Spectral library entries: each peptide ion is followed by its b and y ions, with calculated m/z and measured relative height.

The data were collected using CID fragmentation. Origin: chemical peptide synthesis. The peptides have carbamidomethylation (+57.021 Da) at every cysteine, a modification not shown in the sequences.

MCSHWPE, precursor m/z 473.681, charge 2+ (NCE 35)
148.060 (int. 29) [y1]  245.113 (int. 804) [y2]  292.078 (int. 227) [b2]  328.145 (int. 14) [y5^2]
351.628 (int. 40) [b5^2]  379.110 (int. 45) [b3]  400.154 (int. 373) [b6^2]  408.161 (int. 314) [y6^2]
431.193 (int. 340) [y3]  516.169 (int. 219) [b4]  568.251 (int. 54) [y4]  655.283 (int. 712) [y5]
702.249 (int. 1000) [b5]  799.301 (int. 61) [b6]  815.314 (int. 551) [y6]

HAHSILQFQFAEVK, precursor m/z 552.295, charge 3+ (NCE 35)
173.585 (int. 10) [b3^2]  188.116 (int. 1) [y3^2]  209.103 (int. 23) [b2]  217.101 (int. 9) [b4^2]
223.634 (int. 1) [y4^2]  246.181 (int. 140) [y2]  273.643 (int. 114) [b5^2]  297.168 (int. 5) [y5^2]
330.185 (int. 250) [b6^2]  346.162 (int. 25) [b3]  361.198 (int. 28) [y6^2]  375.224 (int. 91) [y3]
394.214 (int. 1000) [b7^2]  433.194 (int. 41) [b4]  434.732 (int. 197) [y7^2]  446.261 (int. 154) [y4]
467.748 (int. 608) [b8^2]  498.761 (int. 146) [y8^2]  531.778 (int. 272) [b9^2]  546.278 (int. 78) [b5]
555.303 (int. 1) [y9^2]  593.329 (int. 445) [y5]  605.312 (int. 235) [b10^2]  611.845 (int. 6) [y10^2]
640.830 (int. 132) [b11^2]  655.361 (int. 10) [y11^2]  659.362 (int. 253) [b6]  705.352 (int. 530) [b12^2]
721.388 (int. 376) [y6]  723.891 (int. 33) [y12^2]  754.886 (int. 260) [b13^2]  759.409 (int. 19) [y13^2]
787.421 (int. 194) [b7]  868.456 (int. 702) [y7]  934.489 (int. 42) [b8]  996.515 (int. 207) [y8]
1062.548 (int. 12) [b9]  1109.599 (int. 57) [y9]  1209.616 (int. 1) [b10]  1222.683 (int. 1) [y10]
1309.715 (int. 1) [y11]

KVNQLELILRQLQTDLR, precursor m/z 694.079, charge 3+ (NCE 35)
228.171 (int. 12) [b2]  288.203 (int. 173) [y2]  292.182 (int. 8) [b5^2]  342.214 (int. 13) [b3]
373.214 (int. 5) [y6^2]  403.230 (int. 11) [y3]  413.245 (int. 10) [b7^2]  437.243 (int. 4) [y7^2]
470.272 (int. 12) [b4]  504.278 (int. 36) [y4]  515.294 (int. 28) [y8^2]  526.329 (int. 14) [b9^2]
571.836 (int. 68) [y9^2]  583.356 (int. 29) [b5]  604.380 (int. 303) [b10^2]  628.378 (int. 99) [y10^2]
632.336 (int. 62) [y5]  668.409 (int. 29) [b11^2]  684.920 (int. 294) [y11^2]  712.399 (int. 39) [b6]
724.951 (int. 48) [b12^2]  745.420 (int. 31) [y6]  749.441 (int. 167) [y12^2]  788.980 (int. 33) [b13^2]
805.983 (int. 242) [y13^2]  825.483 (int. 36) [b7]  839.504 (int. 69) [b14^2]  870.012 (int. 155) [y14^2]
873.479 (int. 34) [y7]  897.018 (int. 498) [b15^2]  927.034 (int. 1000) [y15^2]  938.567 (int. 38) [b8]
953.560 (int. 63) [b16^2]  976.568 (int. 674) [y16^2]  1029.580 (int. 5) [y8]  1051.651 (int. 12) [b9]
1142.664 (int. 11) [y9]  1207.752 (int. 9) [b10]  1255.748 (int. 3) [y10]  1335.811 (int. 2) [b11]
1368.832 (int. 1) [y11]  1448.895 (int. 5) [b12]  1497.875 (int. 1) [y12]  1576.953 (int. 1) [b13]
1610.959 (int. 2) [y13]

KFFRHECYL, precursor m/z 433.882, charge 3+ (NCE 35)
132.102 (int. 60) [y1]  212.123 (int. 11) [b3^2]  276.171 (int. 13) [b2]  290.174 (int. 9) [b4^2]
295.165 (int. 33) [y2]  358.703 (int. 50) [b5^2]  423.224 (int. 72) [b6^2]  423.239 (int. 72) [b3]
455.196 (int. 21) [y3]  503.240 (int. 209) [b7^2]  512.737 (int. 24) [y7^2]  579.340 (int. 7) [b4]
584.238 (int. 243) [y4]  584.771 (int. 1000) [b8^2]  586.271 (int. 569) [y8^2]  716.399 (int. 11) [b5]
721.297 (int. 4) [y5]  877.398 (int. 3) [y6]  1005.472 (int. 2) [b7]

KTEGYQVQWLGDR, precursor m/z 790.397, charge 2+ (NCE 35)
230.150 (int. 24) [b2]  290.146 (int. 27) [y2]  347.167 (int. 305) [y3]  354.172 (int. 6) [b6^2]
359.193 (int. 89) [b3]  403.706 (int. 4) [b7^2]  416.214 (int. 32) [b4]  437.233 (int. 2) [y7^2]
460.251 (int. 441) [y4]  501.262 (int. 6) [y8^2]  579.277 (int. 191) [b5]  611.304 (int. 23) [y10^2]
617.317 (int. 6) [b10^2]  646.331 (int. 923) [y5]  675.826 (int. 19) [y11^2]  703.341 (int. 12) [b12^2]
707.336 (int. 142) [b6]  726.349 (int. 250) [y12^2]  774.389 (int. 1000) [y6]  806.404 (int. 246) [b7]
873.458 (int. 838) [y7]  934.463 (int. 266) [b8]  1001.516 (int. 845) [y8]  1120.542 (int. 172) [b9]
1164.580 (int. 283) [y9]  1221.601 (int. 1000) [y10]  1233.626 (int. 235) [b10]  1290.648 (int. 39) [b11]
1350.644 (int. 631) [y11]  1405.675 (int. 371) [b12]  1451.691 (int. 636) [y12]

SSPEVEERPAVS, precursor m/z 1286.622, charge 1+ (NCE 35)
373.208 (int. 12) [y4]  401.167 (int. 5) [b4]  500.235 (int. 18) [b5]  529.309 (int. 232) [y5]
629.278 (int. 24) [b6]  658.352 (int. 514) [y6]  758.320 (int. 26) [b7]  787.394 (int. 21) [y7]
886.463 (int. 693) [y8]  914.421 (int. 663) [b8]  1011.474 (int. 11) [b9]  1015.505 (int. 17) [y9]
1082.511 (int. 187) [b10]  1112.558 (int. 228) [y10]  1181.580 (int. 1000) [b11]  1199.590 (int. 333) [y11]